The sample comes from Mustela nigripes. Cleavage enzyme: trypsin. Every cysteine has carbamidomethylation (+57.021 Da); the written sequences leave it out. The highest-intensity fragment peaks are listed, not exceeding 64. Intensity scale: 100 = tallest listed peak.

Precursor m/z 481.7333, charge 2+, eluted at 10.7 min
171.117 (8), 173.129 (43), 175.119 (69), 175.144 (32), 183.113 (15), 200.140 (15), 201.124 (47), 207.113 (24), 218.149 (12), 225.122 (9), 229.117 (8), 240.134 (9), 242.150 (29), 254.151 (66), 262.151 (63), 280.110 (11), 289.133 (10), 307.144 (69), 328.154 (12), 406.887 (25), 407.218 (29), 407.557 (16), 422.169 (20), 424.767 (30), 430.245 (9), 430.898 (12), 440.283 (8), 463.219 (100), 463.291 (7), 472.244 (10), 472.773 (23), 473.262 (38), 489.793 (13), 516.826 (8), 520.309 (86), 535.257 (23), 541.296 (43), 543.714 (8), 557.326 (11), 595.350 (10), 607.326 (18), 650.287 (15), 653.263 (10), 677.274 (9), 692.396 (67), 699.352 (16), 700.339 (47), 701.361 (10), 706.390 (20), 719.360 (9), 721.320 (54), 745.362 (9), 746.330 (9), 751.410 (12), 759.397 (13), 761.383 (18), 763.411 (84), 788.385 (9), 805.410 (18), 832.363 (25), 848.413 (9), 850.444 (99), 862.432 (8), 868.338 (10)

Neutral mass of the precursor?
961.452 Da. Working: subtract the proton mass 1.00728 from the m/z, then multiply by 2.

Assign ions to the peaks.
307.144 [y2 +CK] | 422.169 [y3 +D] | 535.257 [y4 +I] | 650.287 [y5 +D] | 721.320 [y6 +A] | 242.150 [b2 +LQ] | 541.296 [b5 +ADI] | 289.133 [y2-H2O] | 832.363 [y7-NH3] | 225.122 [b2-NH3]

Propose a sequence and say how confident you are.
LQADIDCK
Est. probability: 99%
Also possible: -

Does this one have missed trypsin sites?
The peptide contains none.

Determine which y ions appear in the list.
y2, y3, y4, y5 and y6.

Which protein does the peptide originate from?
Tektin (TEKT2, M3YTQ3, Mustela putorius), residues 374 to 381 (shared; other genes: 1).